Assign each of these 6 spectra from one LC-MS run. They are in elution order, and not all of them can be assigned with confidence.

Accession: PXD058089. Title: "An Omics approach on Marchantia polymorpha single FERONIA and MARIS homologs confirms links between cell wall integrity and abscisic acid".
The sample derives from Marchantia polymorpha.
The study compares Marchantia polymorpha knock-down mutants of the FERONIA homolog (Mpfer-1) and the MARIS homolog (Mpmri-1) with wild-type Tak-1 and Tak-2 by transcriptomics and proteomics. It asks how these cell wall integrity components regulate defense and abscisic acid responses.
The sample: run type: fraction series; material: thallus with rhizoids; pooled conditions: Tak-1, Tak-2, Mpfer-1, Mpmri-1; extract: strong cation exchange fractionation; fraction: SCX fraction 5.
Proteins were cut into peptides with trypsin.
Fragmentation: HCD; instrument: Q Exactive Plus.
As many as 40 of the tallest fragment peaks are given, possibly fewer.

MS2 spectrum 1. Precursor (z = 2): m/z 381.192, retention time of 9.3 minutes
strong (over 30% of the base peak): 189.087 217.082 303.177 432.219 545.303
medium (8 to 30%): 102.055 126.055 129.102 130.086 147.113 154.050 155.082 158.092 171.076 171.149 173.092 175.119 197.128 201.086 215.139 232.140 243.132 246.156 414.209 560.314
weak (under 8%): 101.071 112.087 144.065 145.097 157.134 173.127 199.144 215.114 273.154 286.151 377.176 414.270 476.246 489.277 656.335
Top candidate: SEIEAGR, probable
Backbone bonds with an ion: 5 of 6 | Residues the ladder does not order: S1-E2
Ion assignments:
102.055 → imm(E)
112.087 → imm(R-NH3)
158.092 → y1-NH3+
173.092 → int. EA-CO
175.119 → y1+
189.087 → a2+
201.086 → int. EA
215.114 → y2-NH3+
215.139 → int. EI-CO
217.082 → b2+
232.140 → y2+
243.132 → int. EI
273.154 → y5++
286.151 → y3-NH3+
303.177 → y3+
414.209 → y4-H2O+
432.219 → y4+
545.303 → y5+
656.335 → y6-H2O+

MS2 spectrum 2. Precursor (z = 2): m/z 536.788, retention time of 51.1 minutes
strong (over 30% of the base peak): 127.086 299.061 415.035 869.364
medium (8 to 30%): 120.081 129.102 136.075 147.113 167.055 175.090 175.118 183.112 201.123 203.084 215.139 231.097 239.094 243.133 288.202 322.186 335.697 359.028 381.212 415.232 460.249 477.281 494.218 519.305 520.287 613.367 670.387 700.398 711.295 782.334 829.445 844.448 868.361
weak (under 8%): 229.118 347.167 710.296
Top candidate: EVSSPLLGDR, likely
Ion assignments:
175.118 → y1+
201.123 → a2+
229.118 → b2+
335.697 → y6++
347.167 → y3+
460.249 → y4+
670.387 → y6+
844.448 → y8+

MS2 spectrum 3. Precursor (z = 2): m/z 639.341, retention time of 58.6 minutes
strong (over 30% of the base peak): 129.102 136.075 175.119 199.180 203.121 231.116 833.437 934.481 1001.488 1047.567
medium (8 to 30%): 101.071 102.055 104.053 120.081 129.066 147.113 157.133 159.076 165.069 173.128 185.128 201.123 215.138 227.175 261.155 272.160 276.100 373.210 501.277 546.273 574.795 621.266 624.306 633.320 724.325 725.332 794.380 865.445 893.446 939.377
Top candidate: MVLTTVDSAVNK, probable
Backbone bonds with an ion: 6 of 11 | Residues the ladder does not order: M1-V2, T5-V6, D7-V10
Ion assignments:
104.053 → imm(M)
129.102 → y1-H2O+
147.113 → y1+
203.121 → a2+
231.116 → b2+
261.155 → y2+
633.320 → y6+
833.437 → y8+
934.481 → y9+
1047.567 → y10+

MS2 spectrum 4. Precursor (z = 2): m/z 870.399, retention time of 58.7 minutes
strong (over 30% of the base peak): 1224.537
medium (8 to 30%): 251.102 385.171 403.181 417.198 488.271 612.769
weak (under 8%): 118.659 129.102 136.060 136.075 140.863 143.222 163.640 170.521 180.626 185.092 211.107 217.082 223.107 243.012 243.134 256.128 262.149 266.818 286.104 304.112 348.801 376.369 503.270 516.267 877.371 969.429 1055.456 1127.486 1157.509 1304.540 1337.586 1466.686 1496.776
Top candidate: VSSEIPSYEEESEVR, likely
Ion assignments:
136.075 → imm(Y)
185.092 → int. PS
217.082 → int. SE
223.107 → int. SY-CO
243.134 → int. EI
251.102 → int. SY
256.128 → b3-H2O+
286.104 → int. SSE-H2O
304.112 → int. SSE
385.171 → b4-H2O+
403.181 → b4+
417.198 → int. SSEI
488.271 → a5+
516.267 → b5+
612.769 → y10++
1127.486 → y9+
1224.537 → y10+
1337.586 → b12+
1466.686 → y12+

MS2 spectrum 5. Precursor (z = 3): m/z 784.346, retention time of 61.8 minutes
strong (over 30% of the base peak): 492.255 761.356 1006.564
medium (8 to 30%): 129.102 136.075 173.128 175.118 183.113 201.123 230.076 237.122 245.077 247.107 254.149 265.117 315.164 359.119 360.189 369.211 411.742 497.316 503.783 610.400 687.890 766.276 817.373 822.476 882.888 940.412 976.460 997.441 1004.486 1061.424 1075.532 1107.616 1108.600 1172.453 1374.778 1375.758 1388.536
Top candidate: GGDELDMENDSGELKPGDPGYR, probable
Backbone bonds with an ion: 8 of 21 | Residues the ladder does not order: G1-D3, E8-K15, P16-D18, P19-Y21
Ion assignments:
136.075 → imm(Y)
175.118 → y1+
230.076 → b3+
359.119 → b4+
492.255 → y4+
761.356 → y7+
817.373 → y15++
882.888 → y16++
940.412 → y17++

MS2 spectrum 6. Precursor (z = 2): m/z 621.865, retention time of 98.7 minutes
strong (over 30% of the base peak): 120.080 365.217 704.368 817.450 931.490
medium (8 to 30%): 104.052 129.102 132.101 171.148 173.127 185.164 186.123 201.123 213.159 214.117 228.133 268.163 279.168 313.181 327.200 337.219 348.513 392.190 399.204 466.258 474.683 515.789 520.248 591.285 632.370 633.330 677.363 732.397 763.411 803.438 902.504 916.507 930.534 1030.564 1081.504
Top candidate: unidentified